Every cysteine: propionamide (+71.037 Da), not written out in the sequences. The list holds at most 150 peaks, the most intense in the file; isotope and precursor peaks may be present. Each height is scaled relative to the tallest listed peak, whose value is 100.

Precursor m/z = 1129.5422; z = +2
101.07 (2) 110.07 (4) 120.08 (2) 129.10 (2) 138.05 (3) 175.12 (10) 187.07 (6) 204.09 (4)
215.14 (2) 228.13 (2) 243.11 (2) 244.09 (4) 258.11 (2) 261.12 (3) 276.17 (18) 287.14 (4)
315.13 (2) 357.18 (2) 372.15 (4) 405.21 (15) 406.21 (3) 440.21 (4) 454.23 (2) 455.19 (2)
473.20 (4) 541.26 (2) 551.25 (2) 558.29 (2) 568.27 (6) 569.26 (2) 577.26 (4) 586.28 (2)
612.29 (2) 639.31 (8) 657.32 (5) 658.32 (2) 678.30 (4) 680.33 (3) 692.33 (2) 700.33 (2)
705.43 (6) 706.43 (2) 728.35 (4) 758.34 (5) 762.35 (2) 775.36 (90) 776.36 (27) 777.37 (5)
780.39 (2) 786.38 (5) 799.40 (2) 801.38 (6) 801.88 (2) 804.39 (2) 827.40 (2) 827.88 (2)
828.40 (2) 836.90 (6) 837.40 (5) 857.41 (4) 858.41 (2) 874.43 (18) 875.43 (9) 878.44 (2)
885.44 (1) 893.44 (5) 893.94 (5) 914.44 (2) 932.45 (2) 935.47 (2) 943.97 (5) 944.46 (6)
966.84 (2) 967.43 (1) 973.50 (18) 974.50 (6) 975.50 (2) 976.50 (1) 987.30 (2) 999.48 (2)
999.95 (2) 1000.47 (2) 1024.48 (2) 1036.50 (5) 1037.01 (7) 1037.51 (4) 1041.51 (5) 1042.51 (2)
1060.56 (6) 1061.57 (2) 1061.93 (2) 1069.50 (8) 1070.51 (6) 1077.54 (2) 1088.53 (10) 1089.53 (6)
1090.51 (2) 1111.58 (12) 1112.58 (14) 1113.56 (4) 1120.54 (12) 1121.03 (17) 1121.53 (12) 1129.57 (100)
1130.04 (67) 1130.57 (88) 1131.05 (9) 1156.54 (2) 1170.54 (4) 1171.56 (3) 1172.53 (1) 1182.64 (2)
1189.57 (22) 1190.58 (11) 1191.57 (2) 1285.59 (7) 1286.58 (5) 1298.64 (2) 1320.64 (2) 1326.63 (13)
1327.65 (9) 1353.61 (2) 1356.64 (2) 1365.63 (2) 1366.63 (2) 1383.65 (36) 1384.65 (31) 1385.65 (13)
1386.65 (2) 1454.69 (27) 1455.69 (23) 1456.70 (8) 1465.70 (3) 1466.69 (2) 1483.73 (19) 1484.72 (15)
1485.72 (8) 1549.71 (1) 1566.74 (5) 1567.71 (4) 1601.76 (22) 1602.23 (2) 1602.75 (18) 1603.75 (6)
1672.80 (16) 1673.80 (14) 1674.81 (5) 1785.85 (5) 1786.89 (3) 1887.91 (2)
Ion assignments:
| m/z | ion |
|---|---|
| 175.12 | y(1) +R |
| 276.17 | y(2) +T |
| 405.21 | y(3) +E |
| 577.26 | y(5) +GD |
| 678.30 | y(6) +T |
| 775.36 | y(7) +P |
| 874.43 | y(8) +V |
| 973.50 | y(9) +V |
| 1088.53 | y(10) +D |
| 1189.57 | y(11) +T |
| 1326.63 | y(12) +H |
| 1383.65 | y(13) +G |
| 692.33 | y(13)++ |
| 1454.69 | y(14) +A |
| 1601.76 | y(15) +F |
| 801.38 | y(15)++ |
| 1672.80 | y(16) +A |
| 836.90 | y(16)++ |
| 1785.85 | y(17) +L |
| 893.44 | y(17)++ |
| 943.97 | y(18)++ +T |
| 1036.50 | y(20)++ +GQ |
| 187.07 | b(2) +GE |
| 244.09 | b(3) +G |
| 372.15 | b(4) +Q |
| 473.20 | b(5) +T |
| 586.28 | b(6) +L |
| 657.32 | b(7) +A |
| 804.39 | b(8) +F |
| 932.45 | b(10) +AG |
| 1069.50 | b(11) +H |
| 1170.54 | b(12) +T |
| 1285.59 | b(13) +D |
| 1483.73 | b(15) +VV |
| 758.34 | y(7)-NH3 |
| 1172.53 | y(11)-NH3 |
| 1365.63 | y(13)-H2O |
| 827.88 | y(16)-H2O++ |
| 828.40 | y(16)-NH3++ |
| 999.48 | y(19)-NH3++ |
| 455.19 | b(5)-H2O |
| 568.27 | b(6)-H2O |
| 569.26 | b(6)-NH3 |
| 639.31 | b(7)-H2O |
| 786.38 | b(8)-H2O |
| 857.41 | b(9)-H2O |
| 914.44 | b(10)-H2O |
| 1366.63 | b(14)-H2O |
| 1465.70 | b(15)-H2O |
| 558.29 | a(6) |
| 1041.51 | a(11) |
| 1120.54 | parent-H2O++ |
| 215.14 | int(TL) |
| 287.14 | int(GQT) |
| 315.13 | int(EGQ) |
| 101.07 | Imm-Q |
| 110.07 | Imm-H |
| 120.08 | Imm-F |
| 406.21 | y(3) isotope |
| 776.36 | y(7) isotope |
| 777.37 | y(7) 2nd isotope |
| 801.88 | y(15)++ isotope |
| 837.40 | y(16)++ isotope |
| 875.43 | y(8) isotope |
| 893.94 | y(17)++ isotope |
| 974.50 | y(9) isotope |
| 975.50 | y(9) 2nd isotope |
| 976.50 | y(9) 3rd isotope |
| 1042.51 | a(11) isotope |
| 1089.53 | y(10) isotope |
| 1121.03 | parent-H2O++ isotope |
| 1121.53 | parent-H2O++ 2nd isotope |
| 1171.56 | b(12) isotope |
| 1190.58 | y(11) isotope |
| 1191.57 | y(11) 2nd isotope |
| 1286.58 | b(13) isotope |
| 1327.65 | y(12) isotope |
| 1384.65 | y(13) isotope |
| 1385.65 | y(13) 2nd isotope |
| 1386.65 | y(13) 3rd isotope |
| 1455.69 | y(14) isotope |
| 1456.70 | y(14) 2nd isotope |
| 1484.72 | b(15) isotope |
| 1485.72 | b(15) 2nd isotope |
| 1602.75 | y(15) isotope |
| 1603.75 | y(15) 2nd isotope |
| 1673.80 | y(16) isotope |
| 1674.81 | y(16) 2nd isotope |
Putative peptide: GEGQTLAFAGHTDVVPTGDETR
Est. probability: 0.99
Molecular formula: C95H148N28O36; Monoisotopic mass: 2257.0611 Da; Precursor mass error: +3.9 ppm; Share of listed intensity explained: 64%; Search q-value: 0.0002; Precursor neutral mass: 2257.070 Da; Stretches of unproven order: G1-E2, G18-D19

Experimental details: The peptides result from digestion with trypsin. MS/MS acquired on Q Exactive.